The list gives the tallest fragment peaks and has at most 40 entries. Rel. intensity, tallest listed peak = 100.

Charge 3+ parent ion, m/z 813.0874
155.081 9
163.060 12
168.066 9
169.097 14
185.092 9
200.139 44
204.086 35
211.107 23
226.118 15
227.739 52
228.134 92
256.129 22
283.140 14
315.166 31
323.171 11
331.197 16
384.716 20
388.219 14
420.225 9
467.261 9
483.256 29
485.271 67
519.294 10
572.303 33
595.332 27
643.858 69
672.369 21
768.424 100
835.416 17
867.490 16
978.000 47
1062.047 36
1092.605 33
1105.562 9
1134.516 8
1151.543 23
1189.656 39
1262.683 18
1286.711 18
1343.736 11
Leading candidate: NLSPAPANSNQGPPPQVPVSPGPSK
Chance of being right: 99%
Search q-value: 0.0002
Stretches of unproven order: N1-L2, P4-A5, P6-Q11, P15-Q16, P18-V19, P23-K25
Peaks accounted for: 155.081 [GP internal], 169.097 [PA internal], 185.092 [SP internal], 200.139 [a(2)], 211.107 [b(2)-NH3], 226.118 [PQ internal], 228.134 [b(2)], 256.129 [SPA internal], 283.140 [PAN internal], 315.166 [b(3)], 323.171 [PPQ internal], 331.197 [y(3)], 384.716 [y(8)^2], 388.219 [y(4)], 420.225 [PPPQ internal], 467.261 [y(5)-H2O], 483.256 [b(5)], 485.271 [y(5)], 519.294 [PPPQV internal], 572.303 [y(6)], 595.332 [y(12)^2], 643.858 [y(13)^2], 672.369 [y(14)^2], 768.424 [y(8)], 867.490 [y(9)], 978.000 [y(20)^2], 1062.047 [y(22)^2], 1092.605 [y(11)], 1105.562 [y(23)^2], 1134.516 [b(12)-NH3], 1151.543 [b(12)], 1189.656 [y(12)], 1286.711 [y(13)], 1343.736 [y(14)]

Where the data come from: The digesting enzyme was trypsin. Fragmentation technique: HCD.